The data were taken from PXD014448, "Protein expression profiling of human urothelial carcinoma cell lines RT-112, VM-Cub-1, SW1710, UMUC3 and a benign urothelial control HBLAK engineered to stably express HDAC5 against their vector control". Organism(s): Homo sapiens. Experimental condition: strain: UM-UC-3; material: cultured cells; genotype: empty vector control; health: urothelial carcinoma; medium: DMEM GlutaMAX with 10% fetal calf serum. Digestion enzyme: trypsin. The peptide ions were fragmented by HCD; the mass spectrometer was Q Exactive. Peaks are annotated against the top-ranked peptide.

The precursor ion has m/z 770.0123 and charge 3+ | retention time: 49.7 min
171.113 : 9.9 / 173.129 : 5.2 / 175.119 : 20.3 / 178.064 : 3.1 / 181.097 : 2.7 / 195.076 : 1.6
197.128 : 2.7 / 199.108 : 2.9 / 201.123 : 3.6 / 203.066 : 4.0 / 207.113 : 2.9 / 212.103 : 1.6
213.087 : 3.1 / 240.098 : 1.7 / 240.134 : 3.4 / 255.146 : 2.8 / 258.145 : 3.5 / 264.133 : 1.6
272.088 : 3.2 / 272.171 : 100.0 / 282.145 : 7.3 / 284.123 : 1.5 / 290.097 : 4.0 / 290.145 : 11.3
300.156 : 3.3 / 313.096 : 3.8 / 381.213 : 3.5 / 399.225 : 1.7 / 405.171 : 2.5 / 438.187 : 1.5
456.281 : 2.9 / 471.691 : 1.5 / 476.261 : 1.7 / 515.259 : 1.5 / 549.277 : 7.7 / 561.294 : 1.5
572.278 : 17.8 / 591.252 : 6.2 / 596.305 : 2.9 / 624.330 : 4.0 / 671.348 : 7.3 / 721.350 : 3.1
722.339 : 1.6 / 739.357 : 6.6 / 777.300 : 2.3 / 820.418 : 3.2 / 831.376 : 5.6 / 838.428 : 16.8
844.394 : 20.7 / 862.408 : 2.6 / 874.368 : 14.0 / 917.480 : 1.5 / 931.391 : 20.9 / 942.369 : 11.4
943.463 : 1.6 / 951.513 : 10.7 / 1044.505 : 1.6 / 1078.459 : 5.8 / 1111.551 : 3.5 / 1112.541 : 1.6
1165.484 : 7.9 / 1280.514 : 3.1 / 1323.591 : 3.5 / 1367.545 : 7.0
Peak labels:
* 175.119 = y1 +R
* 272.171 = y2 +P
* 515.259 = y5 +AGD
* 572.278 = y6 +G
* 671.348 = y7 +V
* 831.376 = y8 +C(+57.02)
* 300.156 = b2 +(+57.02)-EL
* 844.394 = b7
* 943.463 = b8 +V
* 255.146 = y2-NH3
* 874.368 = y16-NH3++
* 282.145 = b2-H2O
* 213.087 = int. DP
* 399.225 = int. ADVI
Candidate: (+57.02)-ELLMNADVIC(+57.02)C(+57.02)TC(+57.02)VGAGDPR (40%)